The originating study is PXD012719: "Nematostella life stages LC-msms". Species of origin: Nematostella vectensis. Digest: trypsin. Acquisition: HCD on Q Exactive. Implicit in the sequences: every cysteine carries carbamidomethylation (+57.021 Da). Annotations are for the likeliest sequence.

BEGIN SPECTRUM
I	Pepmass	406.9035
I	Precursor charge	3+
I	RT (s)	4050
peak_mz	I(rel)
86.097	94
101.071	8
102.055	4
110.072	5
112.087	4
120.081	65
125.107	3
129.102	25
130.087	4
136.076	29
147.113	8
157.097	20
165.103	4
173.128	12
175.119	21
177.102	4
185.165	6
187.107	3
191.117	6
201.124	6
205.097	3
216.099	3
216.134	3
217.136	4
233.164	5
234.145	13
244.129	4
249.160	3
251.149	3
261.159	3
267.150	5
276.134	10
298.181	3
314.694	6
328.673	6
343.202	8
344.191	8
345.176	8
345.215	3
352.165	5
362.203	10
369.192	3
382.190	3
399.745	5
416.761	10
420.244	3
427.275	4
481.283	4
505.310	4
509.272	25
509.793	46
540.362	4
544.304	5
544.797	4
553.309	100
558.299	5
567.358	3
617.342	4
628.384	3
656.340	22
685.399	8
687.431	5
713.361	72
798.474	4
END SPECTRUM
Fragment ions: L/I immonium = 86.097 | Q immonium = 101.071 | E immonium = 102.055 | R-NH3 immonium = 112.087 | F immonium = 120.081 | a(2)+ = 173.128 | y(1)+ = 175.119 | b(2)+ = 201.124 | internal-FL-CO = 233.164 | internal-FL = 261.159 | internal-QF = 276.134 | y(6)++ = 416.761 | y(3)-NH3+ = 427.275 | y(7)++ = 481.283 | y(8)++ = 509.793 | y(4)-NH3+ = 540.362 | y(9)-H2O++ = 544.304 | y(9)-NH3++ = 544.797 | y(9)++ = 553.309 | y(5)-NH3+ = 687.431
Peptide: LSGEQFLLRR - 0.99
Modifications: none
Mass error: +0.5 ppm
From protein: CS domain-containing protein (NEMVEDRAFT_v1g245344, A7SHP9)
Precursor neutral mass: 1217.689 Da